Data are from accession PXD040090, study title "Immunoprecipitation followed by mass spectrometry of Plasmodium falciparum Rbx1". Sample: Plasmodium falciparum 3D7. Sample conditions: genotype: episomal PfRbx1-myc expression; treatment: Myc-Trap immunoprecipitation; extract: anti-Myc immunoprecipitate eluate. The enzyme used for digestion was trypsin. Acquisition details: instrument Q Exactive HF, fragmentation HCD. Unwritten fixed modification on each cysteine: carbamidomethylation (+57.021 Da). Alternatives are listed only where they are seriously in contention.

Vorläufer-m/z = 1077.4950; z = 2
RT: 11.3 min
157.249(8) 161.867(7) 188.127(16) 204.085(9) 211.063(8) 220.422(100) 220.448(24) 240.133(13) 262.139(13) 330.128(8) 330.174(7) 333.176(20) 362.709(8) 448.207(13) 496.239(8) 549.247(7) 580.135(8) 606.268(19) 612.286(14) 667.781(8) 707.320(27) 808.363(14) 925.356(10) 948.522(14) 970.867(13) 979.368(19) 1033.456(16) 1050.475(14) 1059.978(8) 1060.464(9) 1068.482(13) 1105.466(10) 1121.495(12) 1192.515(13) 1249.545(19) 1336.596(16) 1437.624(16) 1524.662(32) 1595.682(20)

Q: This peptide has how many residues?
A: Residues: 22.

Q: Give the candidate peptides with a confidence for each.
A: KEEATASTSGAANQTTGTDADK
Confidence in the match: 0.99
Other contenders: none

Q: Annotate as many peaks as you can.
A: b2-H2O+ 240.13, y2+ 262.14, int EEA 330.13, y3+ 333.18, y4+ 448.21, y5+ 549.25, y6+ 606.27, b6-H2O+ 612.29, y7+ 707.32, y8+ 808.36, y10-NH3+ 1033.46, y10+ 1050.48, p-H2O++ 1068.48, y11+ 1121.50, y12+ 1192.52, y13+ 1249.55, y14+ 1336.60, y15+ 1437.62, y16+ 1524.66, y17+ 1595.68

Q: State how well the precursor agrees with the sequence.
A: Expected m/z 1077.4933; deviation +1.6 ppm.